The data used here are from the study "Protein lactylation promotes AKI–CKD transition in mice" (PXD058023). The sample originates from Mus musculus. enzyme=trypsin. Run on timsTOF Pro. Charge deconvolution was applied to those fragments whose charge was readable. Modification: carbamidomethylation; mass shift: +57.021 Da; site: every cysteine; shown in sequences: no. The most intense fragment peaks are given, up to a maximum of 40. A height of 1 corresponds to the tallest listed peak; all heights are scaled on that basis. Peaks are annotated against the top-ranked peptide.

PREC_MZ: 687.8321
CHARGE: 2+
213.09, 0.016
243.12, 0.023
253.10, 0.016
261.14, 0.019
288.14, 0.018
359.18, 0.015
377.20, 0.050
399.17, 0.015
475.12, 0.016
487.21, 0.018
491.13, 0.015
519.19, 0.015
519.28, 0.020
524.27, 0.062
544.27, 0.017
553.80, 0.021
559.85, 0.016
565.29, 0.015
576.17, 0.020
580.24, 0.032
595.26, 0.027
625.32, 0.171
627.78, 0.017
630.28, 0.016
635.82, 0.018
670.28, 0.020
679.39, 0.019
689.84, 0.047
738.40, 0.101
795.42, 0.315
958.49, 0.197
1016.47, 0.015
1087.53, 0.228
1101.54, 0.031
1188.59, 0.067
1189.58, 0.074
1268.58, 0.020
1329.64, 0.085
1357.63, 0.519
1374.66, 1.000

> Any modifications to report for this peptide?
None.

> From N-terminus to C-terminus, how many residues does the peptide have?
It has 11 residues.

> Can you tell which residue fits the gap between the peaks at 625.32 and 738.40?
Delta = 113.08; match: leucine or isoleucine (L/I) (residue mass 113.08).

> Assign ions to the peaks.
524.27 [y4] | 625.32 [y5 +T] | 738.40 [y6 +L] | 795.42 [y7 +G] | 958.49 [y8 +Y] | 1087.53 [y9 +E] | 544.27 [y9²⁺] | 1188.59 [y10 +T] | 288.14 [b2 +WT] | 580.24 [b4 +EY] | 399.17 [b3-H2O] | 1374.66 [parent]

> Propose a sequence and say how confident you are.
WTEYGLTFTEK (prob. 99%)